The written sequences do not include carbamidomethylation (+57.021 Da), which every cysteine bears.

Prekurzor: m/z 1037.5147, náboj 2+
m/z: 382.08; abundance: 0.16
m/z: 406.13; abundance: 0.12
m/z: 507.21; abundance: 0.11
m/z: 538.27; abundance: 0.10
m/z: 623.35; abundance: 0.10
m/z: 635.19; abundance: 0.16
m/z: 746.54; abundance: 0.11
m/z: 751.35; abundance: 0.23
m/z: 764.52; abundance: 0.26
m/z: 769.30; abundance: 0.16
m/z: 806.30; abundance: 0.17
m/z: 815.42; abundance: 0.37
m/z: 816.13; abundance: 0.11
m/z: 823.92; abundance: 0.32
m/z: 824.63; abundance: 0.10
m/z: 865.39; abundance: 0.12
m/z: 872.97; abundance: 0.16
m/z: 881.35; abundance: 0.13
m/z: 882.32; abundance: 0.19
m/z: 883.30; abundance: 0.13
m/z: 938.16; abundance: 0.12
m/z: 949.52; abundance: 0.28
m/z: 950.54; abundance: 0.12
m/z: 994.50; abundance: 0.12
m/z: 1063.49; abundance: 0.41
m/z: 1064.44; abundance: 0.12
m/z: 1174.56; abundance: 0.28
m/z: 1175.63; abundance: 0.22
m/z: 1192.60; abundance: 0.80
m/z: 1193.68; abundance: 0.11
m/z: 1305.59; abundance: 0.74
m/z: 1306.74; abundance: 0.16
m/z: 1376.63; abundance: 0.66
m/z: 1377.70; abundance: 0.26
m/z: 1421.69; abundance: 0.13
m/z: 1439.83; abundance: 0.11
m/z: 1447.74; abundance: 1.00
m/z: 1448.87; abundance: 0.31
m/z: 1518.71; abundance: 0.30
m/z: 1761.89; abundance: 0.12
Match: AGAIDQAAALENGKEQTGAMK (confidence 99%)
Mods: none
Explained intensity: 87%
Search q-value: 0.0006
Species: Bacillus subtilis
Termini: one end was not made by the enzyme
Stretches of unproven order: A1-A3, G13-K14, G18-K21
Interpreted peaks: y4+ at 406.13 | y5+ at 507.21 | y6+ at 635.19 | y7+ at 764.52 | y9+ at 949.52 | y10+ at 1063.49 | y11+ at 1192.60 | y12+ at 1305.59 | y13+ at 1376.63 | y14+ at 1447.74 | y15+ at 1518.71 | y16++ at 823.92 | y17+ at 1761.89 | y17++ at 881.35 | y18++ at 938.16 | b9+ at 769.30 | b10+ at 882.32 | b15+ at 1439.83 | y11-H2O+ at 1174.56 | b6-H2O+ at 538.27 | b9-H2O+ at 751.35 | b10-NH3+ at 865.39 | b11-NH3+ at 994.50 | b15-H2O+ at 1421.69 | b10+ 13C at 883.30 | y9+ 13C at 950.54 | y10+ 13C at 1064.44 | y11-H2O+ 13C at 1175.63 | y11+ 13C at 1193.68 | y12+ 13C at 1306.74 | y13+ 13C at 1377.70 | y14+ 13C at 1448.87

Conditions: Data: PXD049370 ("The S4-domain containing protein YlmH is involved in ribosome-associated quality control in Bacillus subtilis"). Species: Bacillus subtilis subsp. subtilis str. 168. Experimental condition: strain: 168; material: cells; medium: LB; extract: anti-FLAG affinity pull-down, in-gel tryptic digest. Proteins were subjected to digestion with trypsin. Instrument = Q Exactive Plus. Low-resolution MS/MS; allow 0.5 m/z on fragment masses.